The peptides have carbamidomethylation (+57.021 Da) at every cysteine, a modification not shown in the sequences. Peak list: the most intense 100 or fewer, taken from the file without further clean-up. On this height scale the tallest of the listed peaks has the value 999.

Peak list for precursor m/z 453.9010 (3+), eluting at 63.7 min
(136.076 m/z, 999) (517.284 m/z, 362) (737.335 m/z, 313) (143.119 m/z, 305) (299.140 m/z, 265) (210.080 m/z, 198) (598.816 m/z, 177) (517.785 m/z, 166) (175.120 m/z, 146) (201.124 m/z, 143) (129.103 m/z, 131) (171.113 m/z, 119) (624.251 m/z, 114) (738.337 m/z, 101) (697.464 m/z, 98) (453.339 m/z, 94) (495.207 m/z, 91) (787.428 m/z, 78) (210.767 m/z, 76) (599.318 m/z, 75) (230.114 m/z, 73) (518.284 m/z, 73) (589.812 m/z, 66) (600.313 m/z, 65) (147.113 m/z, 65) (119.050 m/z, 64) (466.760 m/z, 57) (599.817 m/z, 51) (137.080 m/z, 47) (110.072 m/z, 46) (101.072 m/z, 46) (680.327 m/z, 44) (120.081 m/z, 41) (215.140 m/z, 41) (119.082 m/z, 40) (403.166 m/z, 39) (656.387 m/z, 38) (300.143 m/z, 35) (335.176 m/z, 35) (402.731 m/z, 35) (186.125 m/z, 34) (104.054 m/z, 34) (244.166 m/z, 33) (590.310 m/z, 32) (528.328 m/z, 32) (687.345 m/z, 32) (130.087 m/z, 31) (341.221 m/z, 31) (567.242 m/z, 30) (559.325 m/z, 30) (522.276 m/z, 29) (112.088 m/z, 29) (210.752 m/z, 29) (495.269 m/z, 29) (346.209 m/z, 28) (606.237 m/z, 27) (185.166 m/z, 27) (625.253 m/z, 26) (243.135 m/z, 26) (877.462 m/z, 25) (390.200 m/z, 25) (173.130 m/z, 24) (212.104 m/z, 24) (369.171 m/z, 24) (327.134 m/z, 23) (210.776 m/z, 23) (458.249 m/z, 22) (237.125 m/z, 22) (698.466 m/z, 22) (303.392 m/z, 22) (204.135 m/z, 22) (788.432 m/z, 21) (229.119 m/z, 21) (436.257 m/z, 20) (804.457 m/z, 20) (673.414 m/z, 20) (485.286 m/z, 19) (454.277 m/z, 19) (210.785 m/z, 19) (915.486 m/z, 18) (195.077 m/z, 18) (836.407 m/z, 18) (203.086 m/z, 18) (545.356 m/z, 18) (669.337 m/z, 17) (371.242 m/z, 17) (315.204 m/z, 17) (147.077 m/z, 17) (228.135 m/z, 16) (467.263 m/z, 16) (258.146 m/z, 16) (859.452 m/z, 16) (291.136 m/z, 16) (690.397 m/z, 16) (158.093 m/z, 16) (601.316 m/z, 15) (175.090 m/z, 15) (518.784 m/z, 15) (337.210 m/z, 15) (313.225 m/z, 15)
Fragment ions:
m/z 175.120: y1 +R
m/z 545.356: y4 +TIR
m/z 673.414: y5 +Q
m/z 337.210: y5 2+
m/z 804.457: y6 +M
m/z 402.731: y6 2+
m/z 466.760: y7 2+ +Q
m/z 517.284: y8 2+ +T
m/z 598.816: y9 2+ +Y
m/z 327.134: b2 +YY
m/z 158.093: y1-NH3
m/z 528.328: y4-NH3
m/z 656.387: y5-NH3
m/z 787.428: y6-NH3
m/z 915.486: y7-NH3
m/z 458.249: y7-NH3 2+
m/z 589.812: y9-H2O 2+
m/z 299.140: a2
m/z 212.104: internal-TQ-H2O
m/z 215.140: internal-TI
m/z 230.114: internal-TQ
m/z 371.242: internal-TIR
m/z 101.072: imm(Q)
m/z 104.054: imm(M)
m/z 112.088: imm(R-NH3)
m/z 136.076: imm(Y)
m/z 137.080: imm(Y) isotope
m/z 300.143: a2 isotope
m/z 467.263: y7 2+ isotope
m/z 517.785: y8 2+ isotope
m/z 518.284: y8 2+ 2nd isotope
m/z 518.784: y8 2+ 3rd isotope
m/z 590.310: y9-H2O 2+ isotope
m/z 599.318: y9 2+ isotope
m/z 599.817: y9 2+ 2nd isotope
m/z 788.432: y6-NH3 isotope
Assignment: YYTQMQTIRR (very high, 99%)
PTMs: none | Matched intensity: 50% | Bonds covered: 7 of 9 | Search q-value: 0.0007 | Residues whose order the peaks leave open: T7-R9
Likely co-fragmented peptide: AVLECMGK [z=2] - y1 147.113, b2 171.113, y2 204.135, y3 335.176, y4 495.207, y5 624.251, y6 737.335, y7 836.407

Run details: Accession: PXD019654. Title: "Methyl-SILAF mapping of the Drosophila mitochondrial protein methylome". Sample from Drosophila melanogaster. The protease here was trypsin. Dissociation method: HCD.